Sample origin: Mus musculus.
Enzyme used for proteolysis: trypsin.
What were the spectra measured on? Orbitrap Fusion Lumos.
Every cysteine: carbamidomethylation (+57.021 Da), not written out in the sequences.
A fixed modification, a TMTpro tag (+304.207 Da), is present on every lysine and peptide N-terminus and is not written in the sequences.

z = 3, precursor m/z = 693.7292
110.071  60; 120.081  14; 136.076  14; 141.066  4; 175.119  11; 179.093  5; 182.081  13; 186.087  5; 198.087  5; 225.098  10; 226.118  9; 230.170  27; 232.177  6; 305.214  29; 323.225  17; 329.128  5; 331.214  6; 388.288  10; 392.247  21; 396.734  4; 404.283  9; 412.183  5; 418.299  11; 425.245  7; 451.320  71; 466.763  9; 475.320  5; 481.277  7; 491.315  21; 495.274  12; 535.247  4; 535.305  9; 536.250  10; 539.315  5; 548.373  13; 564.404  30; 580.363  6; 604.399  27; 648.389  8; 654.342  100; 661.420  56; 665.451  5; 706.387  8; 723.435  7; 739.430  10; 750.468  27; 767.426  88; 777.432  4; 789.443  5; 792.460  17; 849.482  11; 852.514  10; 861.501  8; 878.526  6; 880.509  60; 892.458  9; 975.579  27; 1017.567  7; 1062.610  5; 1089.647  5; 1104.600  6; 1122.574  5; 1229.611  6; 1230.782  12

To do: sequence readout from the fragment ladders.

The precursor has m/z 693.7292 and charge 3+, which gives a neutral mass of 2078.166 Da.

y-ion series, C-terminus onward, starting at 19.018 (water plus a proton):
y1 451.320: +432.302 = K(+304.21)
y2 564.404: +113.084 = L/I
y? 750.468: +186.064 = perhaps W, or A + D, or E + G (order unknown)
y? 878.526: +128.058 = Q
y? 975.579: +97.053 = P
y? 1062.610: +87.031 = S
Beyond the last y ion, up to the whole peptide (MH+): 1016.56 = residues not identified by this step

Starting from a proton (1.007), the b series reads from the N-terminus:
b1 392.247: +391.240 = S with the terminal +304.21
b2 539.315: +147.068 = F
b3 654.342: +115.027 = D
b4 767.426: +113.084 = L/I
b5 880.509: +113.083 = L/I
b6 1017.567: +137.058 = H
b7 1104.600: +87.033 = S

These steps get as far as SFDLLHSPQ<gap 186.064>LK, leaving the gaps open. L is written for L/I.

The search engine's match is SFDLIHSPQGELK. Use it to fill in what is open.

186.064 = GE (calculated 186.064)
Its calculated mass is 2078.166 Da, and the precursor gives 2078.166.

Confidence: high
Annotation: 110.07: imm H, 120.08: imm F, 186.09: QG internal, 225.10: HS internal, 226.12: PQ internal, 305.21: tag ion, 392.25: b(1)+, 412.18: PQGE internal, 451.32: y(1)+, 539.32: b(2)+, 564.40: y(2)+, 654.34: b(3)+, 739.43: a(4)+, 750.47: y(4)+, 767.43: b(4)+, 852.51: a(5)+, 861.50: y(5)-NH3+, 878.53: y(5)+, 880.51: b(5)+, 975.58: y(6)+, 1017.57: b(6)+, 1062.61: y(7)+, 1104.60: b(7)+